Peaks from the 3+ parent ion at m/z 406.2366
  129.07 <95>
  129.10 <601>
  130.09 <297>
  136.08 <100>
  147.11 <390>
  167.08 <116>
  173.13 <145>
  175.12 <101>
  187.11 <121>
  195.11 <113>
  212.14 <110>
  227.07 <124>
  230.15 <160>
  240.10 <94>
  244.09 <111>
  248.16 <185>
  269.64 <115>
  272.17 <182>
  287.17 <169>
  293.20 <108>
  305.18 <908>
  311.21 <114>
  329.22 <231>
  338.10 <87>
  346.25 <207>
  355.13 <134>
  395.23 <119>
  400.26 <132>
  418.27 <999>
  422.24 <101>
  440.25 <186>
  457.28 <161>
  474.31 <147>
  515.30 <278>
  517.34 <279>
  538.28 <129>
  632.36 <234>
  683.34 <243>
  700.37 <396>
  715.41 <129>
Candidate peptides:
1) KSIQQDVLGTK (confidence 0.99)
Modifications: none
Molecular formula: C52H93N15O18
Error: +4.7 ppm
From protein: PWWP domain-containing DNA repair factor 3A (PWWP3A, Q2TAK8)
Residues: 522-532
Species: Homo sapiens
Measured neutral mass: 1215.688 Da
Order not fixed by the main ion series: K1-I3
Peak labels:
ion	m/z
y1	147.11
y2	248.16
y3	305.18
y4	418.27
y5	517.34
y6	632.36
b3	329.22
b4	457.28
b6	700.37
y1-H2O	129.10
y1-NH3	130.09
y2-H2O	230.15
y3-H2O	287.17
y4-H2O	400.26
b3-H2O	311.21
b4-NH3	440.25
b6-NH3	683.34
int. QD	244.09

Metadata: The sample was obtained from Homo sapiens. Enzyme: trypsin. The spectra were recorded with HCD fragmentation.